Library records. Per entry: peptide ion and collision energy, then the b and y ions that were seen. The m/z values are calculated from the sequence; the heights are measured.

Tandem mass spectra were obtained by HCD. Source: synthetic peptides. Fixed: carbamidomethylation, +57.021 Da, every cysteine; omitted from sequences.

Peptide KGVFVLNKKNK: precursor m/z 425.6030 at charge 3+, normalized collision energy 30
131.081 6 y2++
147.113 19 y1
186.124 8 b2
261.156 36 y2
285.192 13 b3
316.198 11 y5++
372.740 17 y6++
389.251 38 y3
422.274 9 y7++
432.261 47 b4
495.808 45 y8++
507.827 9 b9++
517.346 26 y4
531.329 57 b5
545.343 15 y9++
573.853 100 y10++
631.389 59 y5
644.413 9 b6
744.473 40 y6
843.541 15 y7
886.551 8 b8
990.609 11 y8

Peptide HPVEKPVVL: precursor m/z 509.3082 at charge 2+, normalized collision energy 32
132.102 22 y1
231.170 70 y2
235.119 100 b2
334.187 11 b3
344.692 27 b6++
394.227 84 b7++
427.292 42 y4
440.779 93 y8++
443.761 83 b8++
463.230 21 b4
555.386 17 y5
591.325 39 b5
684.429 29 y6
688.378 6 b6
783.497 27 y7
787.446 40 b7
880.550 87 y8
886.515 8 b8

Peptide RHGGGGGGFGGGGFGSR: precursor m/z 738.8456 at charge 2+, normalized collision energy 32
175.119 67 y1
294.167 23 b2
449.207 15 b11++
477.718 14 b12++
478.223 9 y11++
506.229 31 b13++
506.733 9 y12++
522.253 6 b6
523.262 7 y5
579.275 6 b7
579.763 8 b14++
608.274 18 b15++
636.296 10 b8
637.305 7 y7
651.790 20 b16++
660.795 100 y16++
694.327 12 y8
783.365 18 b9
840.386 13 b10
897.407 13 b11
954.429 14 b12
955.438 12 y11
1011.450 29 b13
1012.460 14 y12
1069.481 10 y13
1126.502 20 y14
1158.519 13 b14
1183.524 68 y15
1215.540 10 b15
1302.572 16 b16
1320.583 87 y16

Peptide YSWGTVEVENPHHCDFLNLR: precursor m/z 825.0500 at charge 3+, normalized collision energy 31
175.119 12 y1
251.103 19 b2
288.203 6 y2
402.246 8 y3
515.330 4 y4
537.761 12 y8++
606.291 30 y9++
654.817 49 y10++
662.398 37 y5
711.838 16 y11++
776.360 32 y12++
777.425 10 y6
825.894 71 y13++
890.415 84 y14++
937.456 38 y7
939.949 56 y15++
990.473 36 y16++
1018.984 100 y17++
1074.515 41 y8
1112.024 21 y18++
1155.540 15 y19++
1211.574 12 y9
1308.627 28 y10
1422.670 6 y11
1551.712 4 y12

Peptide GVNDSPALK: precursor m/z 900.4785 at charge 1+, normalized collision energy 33
147.113 4 y1
157.097 5 b2
260.197 19 y2
271.140 5 b3
331.234 7 y3
386.167 5 b4
428.287 100 y4
473.199 14 b5
515.319 35 y5
570.252 3 b6
630.346 7 y6
641.289 9 b7
744.389 11 y7
754.373 8 b8
843.457 1 y8

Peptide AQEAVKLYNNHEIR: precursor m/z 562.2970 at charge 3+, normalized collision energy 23
200.103 29 b2
593.820 14 y9++
643.354 14 y10++
678.873 29 y11++
743.394 100 y12++

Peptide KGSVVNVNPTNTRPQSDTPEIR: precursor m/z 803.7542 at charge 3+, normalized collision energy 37
175.119 54 y1
186.124 19 b2
273.156 8 b3
288.203 97 y2
372.224 22 b4
471.293 17 b5
514.298 20 y4
585.336 10 b6
615.346 100 y5
650.336 7 y11++
684.404 5 b7
806.408 63 y14++
817.405 7 y7
863.429 73 y15++
897.958 10 b17++
912.964 32 y16++
948.482 10 b18++
969.985 83 y17++
1019.519 59 y18++
1042.516 44 y9
1069.053 5 y19++
1112.569 20 y20++
1141.080 36 y21++

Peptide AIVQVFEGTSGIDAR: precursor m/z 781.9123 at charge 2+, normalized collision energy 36
175.119 14 y1
185.128 53 b2
246.156 100 y2
284.197 19 b3
361.183 7 y3
412.255 12 b4
511.324 4 b5
531.289 7 y5
618.321 10 y6
719.368 8 y7
776.390 46 y8
905.432 30 y9
1052.501 71 y10
1151.569 34 y11
1279.628 11 y12
1378.696 5 y13

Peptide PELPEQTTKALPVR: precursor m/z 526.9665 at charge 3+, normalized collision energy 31
175.119 6 y1
227.103 52 b2
340.187 14 b3
342.232 2 y6++
371.240 11 y3
443.279 2 y8++
484.324 6 y4
507.309 6 y9++
548.288 2 b10++
555.361 17 y5
566.282 2 b5
571.830 6 y10++
620.356 100 y11++
676.898 45 y12++
683.456 8 y6
694.341 2 b6
741.420 14 y13++
784.504 5 y7
885.552 5 y8
1013.610 3 y9
1142.653 2 y10
1239.706 2 y11

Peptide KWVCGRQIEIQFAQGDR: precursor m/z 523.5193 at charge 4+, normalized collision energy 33
158.094 6 b2++
175.119 42 y1
238.117 4 y4++
263.139 1 b6+++
273.635 4 y5++
290.146 3 y2
315.182 3 b2
347.167 48 y3
394.205 1 b6++
414.250 3 b3
475.226 74 y4
514.777 23 b8++
546.263 54 y5
574.281 1 b4
579.298 100 b9++
582.303 1 b14+++
635.840 46 b10++
693.331 45 y6
699.869 39 b11++
759.395 3 y13++
773.403 5 b12++
808.922 1 b13++
821.390 3 y7
1157.588 3 b9
1270.672 2 b10

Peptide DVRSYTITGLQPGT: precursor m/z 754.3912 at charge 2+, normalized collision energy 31
120.066 4 y1
177.087 5 y2
274.140 100 y3
402.198 5 y4
497.254 3 b9++
553.796 2 b10++
694.862 2 b13++
722.347 5 b6
835.431 9 b7
936.479 7 b8
993.500 18 b9
1106.584 18 b10
1234.643 85 b11

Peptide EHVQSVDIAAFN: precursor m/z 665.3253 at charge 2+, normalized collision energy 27
133.061 49 y1
267.109 4 b2
280.129 83 y2
351.166 12 y3
366.177 5 b3
398.185 5 b7++
422.203 8 y4
454.727 33 b8++
490.246 73 b9++
494.236 8 b4
525.764 17 b10++
535.287 2 y5
581.268 4 b5
599.299 1 b11++
680.336 11 b6
795.363 31 b7
908.447 40 b8
979.484 48 b9
1050.521 100 b10
1197.590 9 b11

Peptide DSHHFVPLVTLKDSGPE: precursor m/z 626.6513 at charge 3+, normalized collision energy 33
148.060 7 y1
245.113 34 y2
302.135 6 y3
312.630 6 b5++
340.125 9 b3
362.164 21 b6++
389.167 3 y4
410.690 56 b7++
423.714 1 y8++
467.233 17 b8++
477.184 28 b4
504.194 4 y5
516.767 5 b9++
567.291 4 b10++
578.316 8 y11++
624.253 47 b5
632.289 36 y6
687.880 1 b12++
701.385 8 y13++
723.321 100 b6
745.373 26 y7
788.910 1 b14++
817.420 5 b15++
820.374 2 b7
846.420 57 y8
933.458 30 b8
945.489 28 y9
1032.526 5 b9
1058.573 5 y10
1155.626 4 y11
1246.658 2 b11

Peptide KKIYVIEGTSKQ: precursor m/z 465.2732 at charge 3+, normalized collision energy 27
129.102 30 b2++
147.076 16 y1
232.129 4 y4++
257.197 6 b2
260.640 3 y5++
275.171 15 y2
316.710 15 b5++
325.161 3 y6++
362.203 21 y3
370.281 6 b3
373.252 20 b6++
381.703 11 y7++
437.773 13 b7++
463.251 15 y4
466.284 2 b8++
520.273 100 y5
533.345 10 b4
624.372 5 b11++
632.413 76 b5
649.315 92 y6
745.497 18 b6
762.399 17 y7
874.540 3 b7
1119.641 1 b10